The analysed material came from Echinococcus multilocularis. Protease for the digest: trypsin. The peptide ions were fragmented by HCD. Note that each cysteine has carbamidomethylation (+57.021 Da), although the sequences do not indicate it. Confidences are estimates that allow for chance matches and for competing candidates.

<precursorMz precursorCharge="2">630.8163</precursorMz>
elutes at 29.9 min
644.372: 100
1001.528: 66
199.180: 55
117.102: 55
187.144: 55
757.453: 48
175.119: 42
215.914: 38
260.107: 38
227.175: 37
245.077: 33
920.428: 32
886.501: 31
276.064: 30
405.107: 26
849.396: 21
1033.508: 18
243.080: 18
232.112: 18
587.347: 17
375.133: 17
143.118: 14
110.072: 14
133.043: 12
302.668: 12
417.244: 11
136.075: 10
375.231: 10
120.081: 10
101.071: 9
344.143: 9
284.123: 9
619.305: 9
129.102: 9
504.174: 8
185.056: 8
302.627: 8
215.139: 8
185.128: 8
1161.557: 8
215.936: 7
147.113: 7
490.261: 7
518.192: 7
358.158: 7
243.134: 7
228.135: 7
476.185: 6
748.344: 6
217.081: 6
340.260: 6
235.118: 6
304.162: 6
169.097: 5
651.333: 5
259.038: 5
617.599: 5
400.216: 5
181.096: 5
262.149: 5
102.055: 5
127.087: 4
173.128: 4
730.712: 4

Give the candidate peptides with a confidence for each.
VCDELGGIIER (confidence 99%)

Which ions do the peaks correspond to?
- 644.372: y6
- 1001.528: y9
- 757.453: y7
- 175.119: y1
- 260.107: b2
- 886.501: y8
- 405.107: internal-CDE
- 232.112: a2
- 587.347: y5
- 375.133: b3
- 133.043: Imm-C(cam)
- 417.244: y3
- 504.174: b4
- 1161.557: y10
- 518.192: internal-CDEL
- 358.158: internal-DEL
- 228.135: internal-LGG
- 304.162: y2
- 400.216: y3-17
- 102.055: Imm-E

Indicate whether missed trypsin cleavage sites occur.
Zero missed sites.

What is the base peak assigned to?
The signal at m/z 644.372 corresponds to y6, namely the last 6 residues (GGIIER), charge 1+.

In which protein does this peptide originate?
FERM domain containing protein 3 (EmuJ_000890800, A0A068YG04), residues 74 to 84.

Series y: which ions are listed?
y1, y2, y3, y5, y6, y7, y8, y9 and y10.